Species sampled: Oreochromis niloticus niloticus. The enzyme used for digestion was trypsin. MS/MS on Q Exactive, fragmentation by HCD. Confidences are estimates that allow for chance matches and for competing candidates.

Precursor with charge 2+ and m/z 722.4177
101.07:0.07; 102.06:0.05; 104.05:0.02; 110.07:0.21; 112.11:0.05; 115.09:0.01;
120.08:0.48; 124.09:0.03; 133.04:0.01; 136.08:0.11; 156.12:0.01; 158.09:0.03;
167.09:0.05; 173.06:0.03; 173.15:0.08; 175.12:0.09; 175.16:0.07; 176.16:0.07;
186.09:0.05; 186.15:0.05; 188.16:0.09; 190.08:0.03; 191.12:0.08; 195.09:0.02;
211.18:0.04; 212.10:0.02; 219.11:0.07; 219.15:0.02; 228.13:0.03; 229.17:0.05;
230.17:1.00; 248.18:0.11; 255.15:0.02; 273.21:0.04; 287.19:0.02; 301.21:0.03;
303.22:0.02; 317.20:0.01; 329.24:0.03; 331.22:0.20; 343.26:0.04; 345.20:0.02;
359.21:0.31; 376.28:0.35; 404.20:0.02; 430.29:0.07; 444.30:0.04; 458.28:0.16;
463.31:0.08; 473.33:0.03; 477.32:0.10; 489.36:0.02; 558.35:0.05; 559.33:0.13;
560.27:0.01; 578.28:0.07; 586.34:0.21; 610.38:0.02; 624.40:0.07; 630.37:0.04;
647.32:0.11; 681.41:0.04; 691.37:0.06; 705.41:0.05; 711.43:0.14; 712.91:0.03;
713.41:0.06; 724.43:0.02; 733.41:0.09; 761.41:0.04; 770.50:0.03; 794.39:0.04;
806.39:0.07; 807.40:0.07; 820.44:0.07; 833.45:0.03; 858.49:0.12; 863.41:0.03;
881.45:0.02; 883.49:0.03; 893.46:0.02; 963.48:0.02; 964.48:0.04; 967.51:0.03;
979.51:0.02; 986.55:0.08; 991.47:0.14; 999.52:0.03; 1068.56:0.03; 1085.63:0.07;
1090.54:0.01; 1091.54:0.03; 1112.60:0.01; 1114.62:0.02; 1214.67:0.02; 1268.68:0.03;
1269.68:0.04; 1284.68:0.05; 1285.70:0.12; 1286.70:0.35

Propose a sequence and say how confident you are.
[TMT6plex]-EVQFSFTK[TMT6plex] [99%]

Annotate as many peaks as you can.
y_1 = 376.28 | y_2 = 477.32 | y_3 = 624.40 | y_4 = 711.43 | y_5 = 858.49 | y_6 = 986.55 | y_7 = 1085.63 | b_1 = 359.21 | b_2 = 458.28 | b_3 = 586.34 | b_4 = 733.41 | b_5 = 820.44 | b_6 = 967.51 | b_7 = 1068.56 | a_1 = 331.22 | a_2 = 430.29 | a_3 = 558.35 | a_4 = 705.41 | parent-H2O 2+ = 713.41 | Imm-Q = 101.07 | Imm-E = 102.06 | Imm-F = 120.08 | whole tag = 230.17